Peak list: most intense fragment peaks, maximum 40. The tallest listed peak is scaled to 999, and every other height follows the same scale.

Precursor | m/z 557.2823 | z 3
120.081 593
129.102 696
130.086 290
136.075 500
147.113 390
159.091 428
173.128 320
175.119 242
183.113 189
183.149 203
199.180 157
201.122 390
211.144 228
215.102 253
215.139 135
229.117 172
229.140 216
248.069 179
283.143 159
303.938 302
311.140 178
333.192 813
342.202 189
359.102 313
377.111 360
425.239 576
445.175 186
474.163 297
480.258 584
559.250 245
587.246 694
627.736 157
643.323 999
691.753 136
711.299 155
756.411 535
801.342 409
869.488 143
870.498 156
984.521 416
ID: C[Carbamidomethyl]SEPLVDLIYFWK 0.99
PTMs: carbamidomethylation on C1 | Formula: C80H116N16O21S | Monoisotopic mass: 1668.8222 Da | Mass error: +1.7 ppm | Explained intensity: 84% | Protein match: LIM and cysteine-rich domains protein 1 (Lmcd1, Q8VEE1) | Location: 278-290 | Protein's organism: Mus musculus
What each peak is: y1 at 147.11, y2 at 333.19, y3 at 480.26, y4 at 643.32, y5 at 756.41, y6 at 869.49, y7 at 984.52, b2 at 248.07, b3 at 377.11, b4 at 474.16, b5 at 587.25, b7 at 801.34, y1-18 at 129.10, y1-17 at 130.09, b3-18 at 359.10, a5 at 559.25, PL-28 internal at 183.15, DL-28 internal at 201.12, PL internal at 211.14, VD internal at 215.10, DL internal at 229.12, YF-28 internal at 283.14, YF internal at 311.14, DLI internal at 342.20, PLVD internal at 425.24, Imm-F at 120.08, Imm-Y at 136.08, Imm-W at 159.09, y6 iso1 at 870.50

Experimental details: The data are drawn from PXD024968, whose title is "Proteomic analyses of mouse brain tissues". The origin of the sample is Mus musculus. Tissue proteins run briefly into an SDS-PAGE gel, single band excised, trypsin digested; label-free shotgun LC-MS/MS on a Q Exactive HF; Mascot search against mouse SwissProt. Digestion was done with trypsin. Precursors were fragmented using HCD; instrument: Q Exactive HF.